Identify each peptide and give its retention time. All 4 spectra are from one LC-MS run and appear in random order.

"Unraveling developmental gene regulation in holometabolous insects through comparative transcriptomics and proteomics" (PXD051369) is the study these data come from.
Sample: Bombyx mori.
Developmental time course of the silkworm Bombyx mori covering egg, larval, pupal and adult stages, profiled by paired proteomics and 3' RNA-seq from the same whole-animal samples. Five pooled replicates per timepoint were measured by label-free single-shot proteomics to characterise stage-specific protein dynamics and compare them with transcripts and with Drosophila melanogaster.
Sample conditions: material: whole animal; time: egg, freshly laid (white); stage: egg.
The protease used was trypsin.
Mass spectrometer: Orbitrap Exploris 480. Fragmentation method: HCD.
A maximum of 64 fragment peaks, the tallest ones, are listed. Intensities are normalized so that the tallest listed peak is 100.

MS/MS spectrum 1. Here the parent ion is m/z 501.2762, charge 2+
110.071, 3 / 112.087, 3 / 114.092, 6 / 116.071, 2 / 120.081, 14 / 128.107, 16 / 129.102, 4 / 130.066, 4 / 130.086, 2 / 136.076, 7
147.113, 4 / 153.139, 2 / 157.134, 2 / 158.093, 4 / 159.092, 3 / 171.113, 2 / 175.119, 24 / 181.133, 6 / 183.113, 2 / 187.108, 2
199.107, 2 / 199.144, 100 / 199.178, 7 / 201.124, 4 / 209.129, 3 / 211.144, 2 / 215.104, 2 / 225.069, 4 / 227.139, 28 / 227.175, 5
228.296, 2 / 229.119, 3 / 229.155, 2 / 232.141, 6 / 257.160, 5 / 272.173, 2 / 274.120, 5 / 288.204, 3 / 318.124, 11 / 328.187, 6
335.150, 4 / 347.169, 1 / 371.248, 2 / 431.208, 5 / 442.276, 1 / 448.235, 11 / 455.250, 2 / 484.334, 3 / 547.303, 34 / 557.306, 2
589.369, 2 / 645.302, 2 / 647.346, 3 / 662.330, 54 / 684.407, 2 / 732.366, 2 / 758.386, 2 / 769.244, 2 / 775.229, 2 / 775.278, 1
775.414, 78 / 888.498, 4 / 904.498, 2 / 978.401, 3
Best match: (ac)-AIIDVLC(cam)R
Estimated probability: 0.85
Identified fragments: [(112.087, "imm. R-NH3"), (158.093, "y1-NH3"), (175.119, "y1"), (187.108, "DV-CO internal"), (199.144, "a2"), (201.124, "ID-CO internal"), (209.129, "b2-H2O"), (215.104, "DV internal"), (227.139, "b2"), (227.175, "II internal"), (229.119, "ID internal"), (274.120, "LC(cam) internal"), (318.124, "y2-NH3"), (328.187, "IDV internal"), (335.150, "y2"), (431.208, "y3-NH3"), (448.235, "y3"), (455.250, "b4"), (547.303, "y4"), (645.302, "y5-NH3"), (662.330, "y5"), (758.386, "y6-NH3"), (775.414, "y6"), (888.498, "y7")]
Retention time: 100.3 min

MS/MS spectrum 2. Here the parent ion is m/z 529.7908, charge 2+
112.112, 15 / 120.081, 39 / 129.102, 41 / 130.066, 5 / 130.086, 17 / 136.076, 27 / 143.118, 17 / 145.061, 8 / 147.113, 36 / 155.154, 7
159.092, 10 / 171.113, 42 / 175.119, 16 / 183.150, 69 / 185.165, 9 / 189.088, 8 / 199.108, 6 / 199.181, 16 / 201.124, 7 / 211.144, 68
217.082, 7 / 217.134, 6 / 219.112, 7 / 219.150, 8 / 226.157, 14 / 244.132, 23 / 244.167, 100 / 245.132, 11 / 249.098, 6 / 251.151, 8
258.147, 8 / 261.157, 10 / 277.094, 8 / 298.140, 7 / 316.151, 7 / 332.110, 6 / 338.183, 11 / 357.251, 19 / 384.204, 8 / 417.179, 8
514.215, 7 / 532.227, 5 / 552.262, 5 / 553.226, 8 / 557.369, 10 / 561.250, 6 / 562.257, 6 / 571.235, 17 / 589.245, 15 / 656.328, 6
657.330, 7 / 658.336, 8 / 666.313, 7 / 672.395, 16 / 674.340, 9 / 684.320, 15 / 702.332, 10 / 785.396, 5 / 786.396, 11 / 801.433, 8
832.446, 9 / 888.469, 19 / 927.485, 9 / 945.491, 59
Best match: IGSEDSLLPK
Estimated probability: 0.99
Identified fragments: [(129.102, "y1-H2O"), (130.086, "y1-NH3"), (143.118, "a2"), (145.061, "GS internal"), (147.113, "y1"), (171.113, "b2"), (183.150, "LP-CO internal"), (189.088, "SE-CO internal"), (201.124, "SL internal"), (211.144, "LP internal"), (217.082, "SE internal"), (226.157, "y2-H2O"), (244.167, "y2"), (258.147, "b3"), (298.140, "DSL-H2O internal"), (316.151, "DSL internal"), (332.110, "SED internal"), (357.251, "y3"), (557.369, "y5"), (561.250, "a6"), (571.235, "b6-H2O"), (589.245, "b6"), (672.395, "y6"), (674.340, "a7"), (684.320, "b7-H2O"), (702.332, "b7"), (801.433, "y7"), (888.469, "y8"), (927.485, "y9-H2O"), (945.491, "y9")]
Retention time: 65.1 min

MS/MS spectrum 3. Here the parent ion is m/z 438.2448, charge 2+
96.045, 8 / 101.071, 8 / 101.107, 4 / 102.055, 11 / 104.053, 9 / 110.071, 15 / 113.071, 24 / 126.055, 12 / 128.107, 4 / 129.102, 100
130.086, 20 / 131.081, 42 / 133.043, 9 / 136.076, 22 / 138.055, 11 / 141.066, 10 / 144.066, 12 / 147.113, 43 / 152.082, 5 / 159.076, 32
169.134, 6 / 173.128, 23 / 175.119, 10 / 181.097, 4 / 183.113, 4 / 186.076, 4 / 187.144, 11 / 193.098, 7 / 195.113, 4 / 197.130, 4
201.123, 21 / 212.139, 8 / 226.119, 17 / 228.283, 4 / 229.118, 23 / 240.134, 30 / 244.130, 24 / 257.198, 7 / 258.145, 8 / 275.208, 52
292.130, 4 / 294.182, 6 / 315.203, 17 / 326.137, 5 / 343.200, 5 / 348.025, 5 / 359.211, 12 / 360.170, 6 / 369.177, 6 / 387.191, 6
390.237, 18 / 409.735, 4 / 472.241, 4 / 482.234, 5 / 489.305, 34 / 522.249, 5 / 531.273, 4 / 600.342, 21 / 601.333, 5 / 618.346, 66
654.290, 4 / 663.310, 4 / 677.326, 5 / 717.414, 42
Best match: GTVEVDKK
Estimated probability: 0.99
Identified fragments: [(101.107, "imm. K"), (102.055, "imm. E"), (129.102, "y1-H2O"), (130.086, "y1-NH3"), (131.081, "a2"), (141.066, "b2-H2O"), (147.113, "y1"), (159.076, "b2"), (173.128, "TV-CO internal"), (183.113, "TV-H2O internal"), (201.123, "TV internal"), (229.118, "VE internal"), (240.134, "b3-H2O"), (244.130, "DK internal"), (257.198, "y2-H2O"), (258.145, "b3"), (275.208, "y2"), (343.200, "VDK internal"), (359.211, "y6++"), (369.177, "b4-H2O"), (387.191, "b4"), (390.237, "y3"), (409.735, "y7++"), (472.241, "EVDK internal"), (489.305, "y4"), (600.342, "y5-H2O"), (618.346, "y5"), (717.414, "y6")]
Retention time: 26.0 min

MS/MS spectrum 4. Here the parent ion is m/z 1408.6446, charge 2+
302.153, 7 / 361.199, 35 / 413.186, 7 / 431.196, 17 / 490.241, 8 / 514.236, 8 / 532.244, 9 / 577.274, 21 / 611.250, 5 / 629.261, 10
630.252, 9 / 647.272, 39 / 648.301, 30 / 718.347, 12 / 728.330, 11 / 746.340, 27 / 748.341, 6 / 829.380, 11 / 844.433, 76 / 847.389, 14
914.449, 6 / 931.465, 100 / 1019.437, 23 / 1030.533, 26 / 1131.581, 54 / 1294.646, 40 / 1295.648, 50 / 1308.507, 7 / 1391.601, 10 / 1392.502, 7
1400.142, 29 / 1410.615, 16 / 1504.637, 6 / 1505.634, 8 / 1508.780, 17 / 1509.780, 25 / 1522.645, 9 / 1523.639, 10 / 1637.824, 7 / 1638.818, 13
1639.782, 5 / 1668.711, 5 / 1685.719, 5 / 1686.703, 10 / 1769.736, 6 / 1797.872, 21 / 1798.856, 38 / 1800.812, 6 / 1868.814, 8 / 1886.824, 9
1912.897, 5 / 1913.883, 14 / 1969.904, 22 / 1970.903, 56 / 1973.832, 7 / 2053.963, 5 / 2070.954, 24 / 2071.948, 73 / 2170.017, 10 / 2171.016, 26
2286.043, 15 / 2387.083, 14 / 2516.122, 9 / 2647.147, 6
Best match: (+26)-KM(ox)ETDVTGDC(cam)ETLYTVSPVASEWR
Estimated probability: 0.90
Identified fragments: [(302.153, "b2"), (361.199, "y2"), (413.186, "b3-H2O"), (431.196, "b3"), (490.241, "y3"), (514.236, "b4-H2O"), (532.244, "b4"), (577.274, "y4"), (629.261, "b5-H2O"), (647.272, "b5"), (718.347, "a6"), (728.330, "b6-H2O"), (746.340, "b6"), (829.380, "b7-H2O"), (844.433, "y7"), (847.389, "b7"), (931.465, "y8"), (1019.437, "b9"), (1030.533, "y9"), (1131.581, "y10"), (1294.646, "y11"), (1295.648, "y11 13C"), (1308.507, "b11"), (1400.142, "parent-NH3++"), (1504.637, "b13-H2O"), (1505.634, "b13-H2O 13C"), (1508.780, "y13"), (1509.780, "y13 13C"), (1522.645, "b13"), (1523.639, "b13 13C"), (1637.824, "y14"), (1638.818, "y14 13C"), (1685.719, "b14"), (1769.736, "b15-NH3"), (1969.904, "y17"), (2070.954, "y18"), (2170.017, "y19")]
Retention time: 100.5 min